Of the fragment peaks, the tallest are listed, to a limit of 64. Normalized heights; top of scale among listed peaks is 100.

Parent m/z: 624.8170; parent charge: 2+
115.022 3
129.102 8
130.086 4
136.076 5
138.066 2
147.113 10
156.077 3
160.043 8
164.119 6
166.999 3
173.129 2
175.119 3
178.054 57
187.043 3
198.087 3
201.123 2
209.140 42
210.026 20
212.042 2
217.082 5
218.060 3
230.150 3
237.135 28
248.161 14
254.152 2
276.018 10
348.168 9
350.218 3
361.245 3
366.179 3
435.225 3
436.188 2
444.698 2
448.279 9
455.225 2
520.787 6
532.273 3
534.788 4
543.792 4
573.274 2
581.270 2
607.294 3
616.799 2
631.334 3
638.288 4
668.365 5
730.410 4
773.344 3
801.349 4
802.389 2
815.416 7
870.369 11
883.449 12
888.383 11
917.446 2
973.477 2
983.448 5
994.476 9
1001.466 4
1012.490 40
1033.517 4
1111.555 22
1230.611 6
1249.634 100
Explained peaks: 209.14 is a2, 1012.49 is y9, 237.14 is b2, 1111.56 is y10, 248.16 is y2, 883.45 is y8, 888.38 is b8, 870.37 is b8-H2O, 147.11 is y1, 994.48 is y9-H2O, 348.17 is b3-H2O, 448.28 is y4, 129.10 is y1-H2O, 136.08 is imm Y, 668.37 is y6, 983.45 is b9-H2O, 217.08 is internal ES, 801.35 is b7, 638.29 is b6, 1001.47 is b9, 130.09 is y1-NH3, 230.15 is y2-H2O, 366.18 is b3, 361.25 is y3, 173.13 is internal SL-CO, 201.12 is internal SL, 581.27 is b5, 436.19 is b8-NH3^2, 444.70 is b8^2, 973.48 is a9
Best candidate: HVESQGYSLTK
Probability correct: 0.99
Calculated monoisotopic mass: 1247.6146 Da
Error: +3.9 ppm
Explained intensity: 49%
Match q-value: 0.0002
Residues the ladder does not order: S4-Q5

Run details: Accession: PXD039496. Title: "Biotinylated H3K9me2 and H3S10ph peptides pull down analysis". Taxonomy: Mus musculus. The sample: strain: EGFP-SSC cell line; material: spermatogonial stem cell lysate; treatment: H3K9me2 peptide bait; time: 48 h differentiation co-culture; extract: biotin-streptavidin peptide pull-down, on-bead digest. The digestion used trypsin. Tandem mass spectra were obtained on Orbitrap Fusion Lumos. Fragment m/z values are singly charged equivalents where a charge could be assigned, and as recorded otherwise.